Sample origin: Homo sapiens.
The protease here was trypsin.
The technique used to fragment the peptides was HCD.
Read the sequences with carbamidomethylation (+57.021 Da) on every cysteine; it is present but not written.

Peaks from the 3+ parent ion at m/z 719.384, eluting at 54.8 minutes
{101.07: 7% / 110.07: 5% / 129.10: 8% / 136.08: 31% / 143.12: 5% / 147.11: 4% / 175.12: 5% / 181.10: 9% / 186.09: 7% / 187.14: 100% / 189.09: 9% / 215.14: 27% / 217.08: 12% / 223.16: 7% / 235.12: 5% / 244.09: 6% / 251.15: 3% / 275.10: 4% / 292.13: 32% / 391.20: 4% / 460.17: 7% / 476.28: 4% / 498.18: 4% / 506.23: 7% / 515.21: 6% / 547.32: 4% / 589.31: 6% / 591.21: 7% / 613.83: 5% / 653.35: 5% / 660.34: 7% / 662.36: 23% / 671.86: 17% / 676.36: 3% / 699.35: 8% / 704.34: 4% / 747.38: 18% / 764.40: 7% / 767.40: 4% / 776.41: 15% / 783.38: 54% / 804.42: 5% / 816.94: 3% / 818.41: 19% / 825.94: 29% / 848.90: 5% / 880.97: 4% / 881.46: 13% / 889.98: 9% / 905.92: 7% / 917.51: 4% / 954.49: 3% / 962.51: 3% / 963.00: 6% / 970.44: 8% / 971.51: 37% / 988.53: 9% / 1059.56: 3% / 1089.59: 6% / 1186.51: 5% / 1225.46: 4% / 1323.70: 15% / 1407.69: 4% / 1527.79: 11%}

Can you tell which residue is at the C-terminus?
Lysine, i.e. K.

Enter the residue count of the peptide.
Length: 19 residues.

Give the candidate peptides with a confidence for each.
TIYQVDLPHTAIQEASNKK [secure]

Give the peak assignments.
m/z 147.11: y1
m/z 476.28: y4
m/z 547.32: y5
m/z 676.36: y6
m/z 804.42: y7
m/z 917.51: y8
m/z 1089.59: y10
m/z 613.83: y11(2+)
m/z 1323.70: y12
m/z 662.36: y12(2+)
m/z 776.41: y14(2+)
m/z 825.94: y15(2+)
m/z 889.98: y16(2+)
m/z 971.51: y17(2+)
m/z 215.14: b2
m/z 129.10: y1-H2O
m/z 653.35: y12-H2O(2+)
m/z 767.40: y14-H2O(2+)
m/z 816.94: y15-H2O(2+)
m/z 880.97: y16-H2O(2+)
m/z 881.46: y16-NH3(2+)
m/z 962.51: y17-H2O(2+)
m/z 187.14: a2
m/z 235.12: int(PH)
m/z 292.13: int(YQ)
m/z 391.20: int(YQV)
m/z 506.23: int(YQVD)
m/z 101.07: imm Q
m/z 110.07: imm H
m/z 136.08: imm Y
m/z 963.00: y17-H2O(2+) iso1

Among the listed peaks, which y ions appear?
y1, y4, y5, y6, y7, y8, y10, y11, y12, y14, y15, y16 and y17.

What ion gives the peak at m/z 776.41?
Ion: y14(2+). m/z: 776.41. Corresponds to the last 14 residues (DLPHTAIQEASNKK), charge 2+.

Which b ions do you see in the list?
b2.

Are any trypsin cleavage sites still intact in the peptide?
Yes: after K18 (1 in all).